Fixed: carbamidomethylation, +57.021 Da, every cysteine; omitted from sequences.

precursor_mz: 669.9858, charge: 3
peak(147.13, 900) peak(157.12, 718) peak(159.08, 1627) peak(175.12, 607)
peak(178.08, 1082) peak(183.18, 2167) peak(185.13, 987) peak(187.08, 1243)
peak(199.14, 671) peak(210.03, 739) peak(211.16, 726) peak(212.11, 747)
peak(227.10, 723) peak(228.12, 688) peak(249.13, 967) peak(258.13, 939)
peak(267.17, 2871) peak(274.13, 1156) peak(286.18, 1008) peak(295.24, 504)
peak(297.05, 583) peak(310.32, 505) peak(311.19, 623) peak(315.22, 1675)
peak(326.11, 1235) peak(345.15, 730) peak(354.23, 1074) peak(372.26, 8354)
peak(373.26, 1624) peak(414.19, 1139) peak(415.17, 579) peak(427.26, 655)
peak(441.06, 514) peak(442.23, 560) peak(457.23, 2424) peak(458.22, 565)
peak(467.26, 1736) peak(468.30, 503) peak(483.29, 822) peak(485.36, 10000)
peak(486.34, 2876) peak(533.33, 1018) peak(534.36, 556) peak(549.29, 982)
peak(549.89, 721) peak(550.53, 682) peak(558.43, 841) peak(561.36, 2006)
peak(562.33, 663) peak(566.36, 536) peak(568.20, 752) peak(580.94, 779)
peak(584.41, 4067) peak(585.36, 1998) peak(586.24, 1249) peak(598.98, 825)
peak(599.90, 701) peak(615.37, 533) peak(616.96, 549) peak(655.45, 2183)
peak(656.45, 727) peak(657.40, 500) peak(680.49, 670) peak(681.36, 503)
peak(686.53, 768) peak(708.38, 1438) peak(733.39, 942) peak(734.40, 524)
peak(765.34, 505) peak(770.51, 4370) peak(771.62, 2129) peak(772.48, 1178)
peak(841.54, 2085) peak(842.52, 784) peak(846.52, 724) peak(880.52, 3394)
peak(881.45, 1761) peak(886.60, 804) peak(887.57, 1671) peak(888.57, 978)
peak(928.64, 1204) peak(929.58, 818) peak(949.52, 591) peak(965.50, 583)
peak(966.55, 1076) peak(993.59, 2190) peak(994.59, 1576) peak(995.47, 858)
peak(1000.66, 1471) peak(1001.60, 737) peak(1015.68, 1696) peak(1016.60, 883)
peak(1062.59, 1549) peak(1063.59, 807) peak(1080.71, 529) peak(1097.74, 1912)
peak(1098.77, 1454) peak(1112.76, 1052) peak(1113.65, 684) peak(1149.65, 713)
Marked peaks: [(147.13, "y1"), (315.22, "y3"), (372.26, "y4"), (485.36, "y5"), (584.41, "y6"), (655.45, "y7"), (770.51, "y8"), (841.54, "y9"), (928.64, "y10"), (1015.68, "y11"), (295.24, "b2"), (561.36, "b4"), (708.38, "b5"), (765.34, "b6"), (880.52, "b7"), (993.59, "b8"), (1080.71, "b9"), (354.23, "y4-18"), (1062.59, "b9-18"), (267.17, "a2"), (533.33, "a4"), (965.50, "a8"), (373.26, "y4+i"), (486.34, "y5+i"), (562.33, "b4+i"), (585.36, "y6+i"), (656.45, "y7+i"), (771.62, "y8+i"), (842.52, "y9+i"), (881.45, "b7+i"), (929.58, "y10+i"), (994.59, "b8+i"), (1016.60, "y11+i"), (1063.59, "b9-18+i")]
Hits:
- FFEHFGDLSSADAVLGN[-17.0265]AK (confidence 70%)

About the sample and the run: Proteolysis was carried out with trypsin. Fragmentation: HCD. Fragment masses are of low resolution, good to about 0.5 m/z.